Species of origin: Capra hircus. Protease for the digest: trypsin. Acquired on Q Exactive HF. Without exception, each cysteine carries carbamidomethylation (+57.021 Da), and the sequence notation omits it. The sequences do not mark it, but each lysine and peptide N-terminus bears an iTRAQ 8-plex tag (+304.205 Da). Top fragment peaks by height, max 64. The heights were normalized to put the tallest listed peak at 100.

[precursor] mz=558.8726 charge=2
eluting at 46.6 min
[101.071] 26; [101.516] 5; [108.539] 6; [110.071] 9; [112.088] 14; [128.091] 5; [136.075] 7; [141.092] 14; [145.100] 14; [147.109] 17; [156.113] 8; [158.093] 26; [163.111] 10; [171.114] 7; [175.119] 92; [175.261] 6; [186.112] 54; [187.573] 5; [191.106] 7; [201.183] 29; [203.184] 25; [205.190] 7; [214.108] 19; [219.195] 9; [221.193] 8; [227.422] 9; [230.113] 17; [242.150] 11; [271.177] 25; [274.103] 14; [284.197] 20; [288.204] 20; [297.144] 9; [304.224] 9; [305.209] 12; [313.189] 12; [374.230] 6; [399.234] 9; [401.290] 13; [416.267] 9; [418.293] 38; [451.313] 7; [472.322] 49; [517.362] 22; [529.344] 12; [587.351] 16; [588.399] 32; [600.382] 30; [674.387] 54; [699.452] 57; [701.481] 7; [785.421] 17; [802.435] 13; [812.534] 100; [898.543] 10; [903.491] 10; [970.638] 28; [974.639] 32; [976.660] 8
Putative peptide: LVALQLR, 98%
Formula: C44[13C]7H93N14[15N]O12 | Precursor mass error: -2.4 ppm | Bonds covered: 6 of 6
Ions assigned: {"812.534": "b5-NH3", "175.119": "y1", "699.452": "y6", "418.293": "b1", "588.399": "b3", "600.382": "y5", "158.093": "y1-NH3", "101.071": "Imm-Q", "271.177": "y2-NH3", "517.362": "b2", "288.204": "y2", "284.197": "int VAL", "112.088": "Imm-R-NH3", "313.189": "int ALQ", "529.344": "y4", "242.150": "int LQ", "399.234": "y3-NH3", "416.267": "y3", "701.481": "b4", "171.114": "int VA"}